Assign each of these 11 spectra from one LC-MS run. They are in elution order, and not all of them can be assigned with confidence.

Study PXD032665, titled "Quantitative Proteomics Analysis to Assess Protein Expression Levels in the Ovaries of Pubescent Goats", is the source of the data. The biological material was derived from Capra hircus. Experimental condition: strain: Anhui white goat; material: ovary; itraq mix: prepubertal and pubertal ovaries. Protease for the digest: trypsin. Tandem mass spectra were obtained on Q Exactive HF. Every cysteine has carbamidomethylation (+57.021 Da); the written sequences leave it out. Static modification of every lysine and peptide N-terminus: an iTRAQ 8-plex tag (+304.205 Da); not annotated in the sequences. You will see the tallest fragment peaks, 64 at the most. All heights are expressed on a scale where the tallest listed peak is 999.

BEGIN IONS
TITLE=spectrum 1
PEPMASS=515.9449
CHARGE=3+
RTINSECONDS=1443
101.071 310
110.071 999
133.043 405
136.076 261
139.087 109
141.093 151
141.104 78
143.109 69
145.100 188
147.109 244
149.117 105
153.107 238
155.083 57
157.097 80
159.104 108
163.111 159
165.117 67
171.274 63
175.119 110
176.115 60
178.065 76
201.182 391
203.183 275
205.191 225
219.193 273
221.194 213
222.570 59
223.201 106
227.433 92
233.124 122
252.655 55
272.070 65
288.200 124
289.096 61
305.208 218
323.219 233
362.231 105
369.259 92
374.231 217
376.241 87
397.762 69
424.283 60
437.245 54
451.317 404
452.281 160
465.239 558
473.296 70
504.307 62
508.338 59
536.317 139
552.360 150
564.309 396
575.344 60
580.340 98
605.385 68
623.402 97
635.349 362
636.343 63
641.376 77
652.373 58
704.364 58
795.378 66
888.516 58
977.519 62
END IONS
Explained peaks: b1 = 465.239, immonium C(cam) = 133.043, y1 = 451.317, b2 = 564.309, b3 = 635.349, immonium Q = 101.071, y2 = 552.360, a2 = 536.317, y3 = 623.402, y3-H2O = 605.385, b4 = 795.378, a1 = 437.245
Proposed peptides:
#1 CVACQATK (probable, 95%)

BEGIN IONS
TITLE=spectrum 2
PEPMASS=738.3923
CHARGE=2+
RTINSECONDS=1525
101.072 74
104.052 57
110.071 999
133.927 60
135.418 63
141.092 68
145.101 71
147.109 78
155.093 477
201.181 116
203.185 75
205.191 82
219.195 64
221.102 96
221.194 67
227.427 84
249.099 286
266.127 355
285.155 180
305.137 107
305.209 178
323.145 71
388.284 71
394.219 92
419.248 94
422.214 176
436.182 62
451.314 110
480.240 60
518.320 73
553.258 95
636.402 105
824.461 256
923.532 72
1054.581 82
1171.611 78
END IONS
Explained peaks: no ion series assigned
Proposed peptides: no peptide assigned

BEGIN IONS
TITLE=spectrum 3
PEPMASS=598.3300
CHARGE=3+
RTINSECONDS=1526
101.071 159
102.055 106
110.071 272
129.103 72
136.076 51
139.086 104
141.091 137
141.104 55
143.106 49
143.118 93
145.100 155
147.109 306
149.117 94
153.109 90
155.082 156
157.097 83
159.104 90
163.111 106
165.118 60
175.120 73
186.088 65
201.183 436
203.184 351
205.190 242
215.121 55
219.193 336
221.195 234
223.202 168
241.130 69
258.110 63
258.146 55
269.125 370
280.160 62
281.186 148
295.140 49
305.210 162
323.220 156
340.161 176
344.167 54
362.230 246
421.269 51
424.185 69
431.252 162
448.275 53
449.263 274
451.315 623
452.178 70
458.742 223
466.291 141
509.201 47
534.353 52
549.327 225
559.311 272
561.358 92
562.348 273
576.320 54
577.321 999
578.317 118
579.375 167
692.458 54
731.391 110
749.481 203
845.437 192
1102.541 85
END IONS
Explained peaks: no ion series assigned
Proposed peptides: not identified
A peptide near this m/z would explain some peaks: GSQPGNAEGLQK, charge 3, m/z 598.67; its peaks: b2 = 449.263, y1 = 451.315, b3 = 577.321, y2 = 579.375, y3 = 692.458, y4 = 749.481, b6 = 845.437, b9 = 1102.541

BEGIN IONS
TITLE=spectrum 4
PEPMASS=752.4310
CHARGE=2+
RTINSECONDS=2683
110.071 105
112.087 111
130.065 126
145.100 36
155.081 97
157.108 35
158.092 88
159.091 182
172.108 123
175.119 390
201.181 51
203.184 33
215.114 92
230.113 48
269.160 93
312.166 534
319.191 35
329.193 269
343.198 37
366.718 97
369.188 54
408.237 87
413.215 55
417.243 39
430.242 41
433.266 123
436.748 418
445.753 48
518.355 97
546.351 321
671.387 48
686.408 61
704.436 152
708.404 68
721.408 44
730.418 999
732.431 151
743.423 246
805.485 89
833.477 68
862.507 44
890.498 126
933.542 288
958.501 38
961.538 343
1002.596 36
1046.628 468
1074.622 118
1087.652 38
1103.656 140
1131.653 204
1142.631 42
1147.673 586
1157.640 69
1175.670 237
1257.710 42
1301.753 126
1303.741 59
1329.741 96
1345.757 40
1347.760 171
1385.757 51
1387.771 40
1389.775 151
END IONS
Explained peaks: a9 = 1147.673, y3-NH3 = 312.166, a8 = 1046.628, y1 = 175.119, y3 = 329.193, p-H2O++ = 743.423, b9 = 1175.670, a11 = 1301.753, b2 = 433.266, b8 = 1074.622, immonium R-NH3 = 112.087, b11 = 1329.741, y2-NH3 = 215.114, y1-NH3 = 158.092, y4-NH3 = 413.215, y11 = 1142.631, y4 = 430.242, y1-H2O = 157.108
Proposed peptides:
#1 GAGVLESRTPGR (favoured, 65%)

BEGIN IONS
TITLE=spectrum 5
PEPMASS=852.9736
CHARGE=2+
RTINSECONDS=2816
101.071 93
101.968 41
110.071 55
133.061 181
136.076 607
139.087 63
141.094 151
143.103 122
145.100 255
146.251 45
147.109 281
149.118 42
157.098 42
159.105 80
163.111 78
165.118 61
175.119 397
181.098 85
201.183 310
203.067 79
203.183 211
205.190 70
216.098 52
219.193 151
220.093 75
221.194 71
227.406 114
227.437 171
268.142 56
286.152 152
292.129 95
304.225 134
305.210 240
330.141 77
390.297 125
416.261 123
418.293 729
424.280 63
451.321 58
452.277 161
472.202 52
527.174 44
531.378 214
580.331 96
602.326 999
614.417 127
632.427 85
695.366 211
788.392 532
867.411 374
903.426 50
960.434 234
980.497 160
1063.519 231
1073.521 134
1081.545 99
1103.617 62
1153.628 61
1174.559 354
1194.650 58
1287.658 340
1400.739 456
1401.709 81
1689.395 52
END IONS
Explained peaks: no ion series assigned
Proposed peptides: none found

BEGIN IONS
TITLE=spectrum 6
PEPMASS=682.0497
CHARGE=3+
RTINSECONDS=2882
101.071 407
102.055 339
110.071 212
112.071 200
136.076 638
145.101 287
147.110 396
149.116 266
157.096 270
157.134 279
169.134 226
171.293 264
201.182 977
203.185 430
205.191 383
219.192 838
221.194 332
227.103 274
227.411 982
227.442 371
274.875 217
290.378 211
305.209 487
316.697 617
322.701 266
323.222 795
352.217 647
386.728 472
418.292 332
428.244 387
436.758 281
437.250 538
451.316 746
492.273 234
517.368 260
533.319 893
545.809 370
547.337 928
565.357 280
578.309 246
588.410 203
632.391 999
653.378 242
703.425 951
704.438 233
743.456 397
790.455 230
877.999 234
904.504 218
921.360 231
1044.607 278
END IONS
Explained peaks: no ion series assigned
Proposed peptides: unassigned

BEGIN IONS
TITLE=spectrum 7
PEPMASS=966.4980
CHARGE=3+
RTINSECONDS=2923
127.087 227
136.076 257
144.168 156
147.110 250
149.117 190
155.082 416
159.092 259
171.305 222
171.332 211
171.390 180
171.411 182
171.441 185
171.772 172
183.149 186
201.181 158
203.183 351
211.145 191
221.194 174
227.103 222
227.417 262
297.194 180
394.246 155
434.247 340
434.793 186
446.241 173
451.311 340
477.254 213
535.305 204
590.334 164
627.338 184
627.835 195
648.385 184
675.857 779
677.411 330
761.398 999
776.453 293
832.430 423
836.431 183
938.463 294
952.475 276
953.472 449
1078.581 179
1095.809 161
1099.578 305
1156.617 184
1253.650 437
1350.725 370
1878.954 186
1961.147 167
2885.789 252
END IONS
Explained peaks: y7 = 761.398, y14++ = 675.857, y13 = 1253.650, y8 = 832.430, int. GP = 155.082, y14 = 1350.725, b1 = 434.247, y11 = 1099.578, b4 = 776.453, immonium W = 159.092, int. GP-CO = 127.087, int. PE = 227.103, b2 = 535.305, y13++ 13C = 627.835, b16-NH3 = 1878.954, y12 = 1156.617, y13++ = 627.338, b3 = 648.385, b8 = 1078.581, y4 = 446.241
Proposed peptides:
#1 ETIQGTGSWGPEPPGPGIAPAFSSPR (probable, 90%)

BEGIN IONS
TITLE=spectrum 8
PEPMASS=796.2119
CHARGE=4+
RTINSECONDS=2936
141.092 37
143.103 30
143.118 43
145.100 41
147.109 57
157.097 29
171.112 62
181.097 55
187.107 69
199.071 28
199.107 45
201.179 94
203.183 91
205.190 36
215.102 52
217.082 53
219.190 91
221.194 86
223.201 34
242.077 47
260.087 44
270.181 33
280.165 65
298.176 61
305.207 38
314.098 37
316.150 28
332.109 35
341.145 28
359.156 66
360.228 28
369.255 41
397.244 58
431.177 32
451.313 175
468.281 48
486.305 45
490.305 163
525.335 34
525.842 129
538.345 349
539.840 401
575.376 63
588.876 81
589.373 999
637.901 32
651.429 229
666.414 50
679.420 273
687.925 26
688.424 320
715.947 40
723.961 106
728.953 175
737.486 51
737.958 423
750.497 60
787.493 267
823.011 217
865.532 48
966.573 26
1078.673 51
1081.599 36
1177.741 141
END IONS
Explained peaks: no ion series assigned
Proposed peptides: unidentified

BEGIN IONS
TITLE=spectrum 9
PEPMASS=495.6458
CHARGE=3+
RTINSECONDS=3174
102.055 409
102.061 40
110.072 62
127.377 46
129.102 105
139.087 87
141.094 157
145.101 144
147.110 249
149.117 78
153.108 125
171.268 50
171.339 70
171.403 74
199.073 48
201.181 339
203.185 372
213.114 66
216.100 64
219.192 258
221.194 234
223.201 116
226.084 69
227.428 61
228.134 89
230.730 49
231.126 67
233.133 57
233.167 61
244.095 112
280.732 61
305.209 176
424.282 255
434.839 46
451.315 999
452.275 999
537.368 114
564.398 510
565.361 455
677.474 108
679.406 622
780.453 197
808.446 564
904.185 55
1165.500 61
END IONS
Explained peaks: y1 = 451.315, b1 = 452.275, b3 = 679.406, b4 = 808.446, y2 = 564.398, b2 = 565.361, immonium E = 102.055, a1 = 424.282, a4 = 780.453, tag ion = 305.209, a2 = 537.368, y3 = 677.474, int. LN = 228.134
Proposed peptides:
#1 FLNELLK (uncertain, 60%)
#2 FLNELIK (outside chance, 30%)

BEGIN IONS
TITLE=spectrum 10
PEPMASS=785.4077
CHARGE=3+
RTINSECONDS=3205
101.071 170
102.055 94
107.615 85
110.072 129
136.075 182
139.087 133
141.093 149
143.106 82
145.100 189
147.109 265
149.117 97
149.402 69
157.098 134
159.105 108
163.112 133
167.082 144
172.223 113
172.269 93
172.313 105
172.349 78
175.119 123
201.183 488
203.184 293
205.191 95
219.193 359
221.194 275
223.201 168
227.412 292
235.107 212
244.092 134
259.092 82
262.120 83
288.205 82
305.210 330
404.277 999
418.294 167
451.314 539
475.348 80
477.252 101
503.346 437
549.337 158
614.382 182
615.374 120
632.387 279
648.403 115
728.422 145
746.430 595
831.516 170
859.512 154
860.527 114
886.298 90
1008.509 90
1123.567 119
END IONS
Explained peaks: b1 = 404.277, b4 = 746.430, y1 = 451.314, b2 = 503.346, tag ion = 305.210, b3 = 632.387, immonium Y = 136.075, y2 = 614.382, immonium Q = 101.071, a5 = 831.516, b5 = 859.512, y3 = 728.422, immonium E = 102.055, a2 = 475.348
Proposed peptides:
#1 VVENLQDDFDFNYK (probable, 95%)

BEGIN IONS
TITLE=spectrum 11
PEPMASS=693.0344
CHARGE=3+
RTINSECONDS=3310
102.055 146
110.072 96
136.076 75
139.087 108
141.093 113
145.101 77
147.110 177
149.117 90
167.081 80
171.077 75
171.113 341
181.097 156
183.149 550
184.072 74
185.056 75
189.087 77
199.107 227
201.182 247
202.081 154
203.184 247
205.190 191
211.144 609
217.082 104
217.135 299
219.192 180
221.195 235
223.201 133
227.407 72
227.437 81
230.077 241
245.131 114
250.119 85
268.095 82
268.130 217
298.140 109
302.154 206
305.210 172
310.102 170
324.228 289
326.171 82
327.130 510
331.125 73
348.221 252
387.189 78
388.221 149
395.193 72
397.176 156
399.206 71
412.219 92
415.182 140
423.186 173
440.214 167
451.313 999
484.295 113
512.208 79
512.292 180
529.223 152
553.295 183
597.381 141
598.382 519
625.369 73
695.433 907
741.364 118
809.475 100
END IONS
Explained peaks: no ion series assigned
Proposed peptides: none found